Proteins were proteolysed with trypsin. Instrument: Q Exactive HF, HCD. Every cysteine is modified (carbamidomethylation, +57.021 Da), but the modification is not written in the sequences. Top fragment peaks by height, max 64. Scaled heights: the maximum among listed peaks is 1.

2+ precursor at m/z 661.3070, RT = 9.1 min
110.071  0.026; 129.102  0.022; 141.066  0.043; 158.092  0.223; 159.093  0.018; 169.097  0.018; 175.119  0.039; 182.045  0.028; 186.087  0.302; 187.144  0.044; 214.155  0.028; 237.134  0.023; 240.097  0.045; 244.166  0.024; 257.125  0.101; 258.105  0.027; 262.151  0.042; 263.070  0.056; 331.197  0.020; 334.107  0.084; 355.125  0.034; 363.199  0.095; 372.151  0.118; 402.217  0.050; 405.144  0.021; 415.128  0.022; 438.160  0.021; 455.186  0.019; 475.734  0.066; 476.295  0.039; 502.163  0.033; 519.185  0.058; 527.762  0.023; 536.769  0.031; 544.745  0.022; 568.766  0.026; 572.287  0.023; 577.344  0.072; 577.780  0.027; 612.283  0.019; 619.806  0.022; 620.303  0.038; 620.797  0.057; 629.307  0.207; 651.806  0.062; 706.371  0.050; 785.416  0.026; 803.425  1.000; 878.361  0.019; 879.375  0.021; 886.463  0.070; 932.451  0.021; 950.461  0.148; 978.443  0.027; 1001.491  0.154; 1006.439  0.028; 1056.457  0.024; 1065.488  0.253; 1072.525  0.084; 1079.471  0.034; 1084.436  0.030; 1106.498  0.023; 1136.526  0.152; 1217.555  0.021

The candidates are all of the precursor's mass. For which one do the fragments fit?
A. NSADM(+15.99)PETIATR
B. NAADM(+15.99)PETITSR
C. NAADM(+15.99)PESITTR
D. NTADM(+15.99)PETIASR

Result: B, NAADM(+15.99)PETITSR. Series b and y, matched ions: 1 for A, 15 for B, 13 for C and 3 for D.

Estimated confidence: high, 99%
Peak annotations: 158.09 -> a2; 175.12 -> y1; 186.09 -> b2; 240.10 -> b3-NH3; 257.13 -> b3; 262.15 -> y2; 263.07 -> int DM(+15.99); 334.11 -> int ADM(+15.99); 355.13 -> b4-NH3; 363.20 -> y3; 372.15 -> b4; 402.22 -> y7++; 405.14 -> int AADM(+15.99); 455.19 -> b5-CH4SO; 475.73 -> y8++; 502.16 -> b5-NH3; 519.19 -> b5; 536.77 -> y10-CH4SO++; 568.77 -> y10++; 629.31 -> parent-CH4SO++; 706.37 -> y6; 785.42 -> y7-H2O; 803.43 -> y7; 886.46 -> y8-CH4SO; 932.45 -> y8-H2O; 950.46 -> y8; 1001.49 -> y9-CH4SO; 1065.49 -> y9; 1072.53 -> y10-CH4SO; 1136.53 -> y10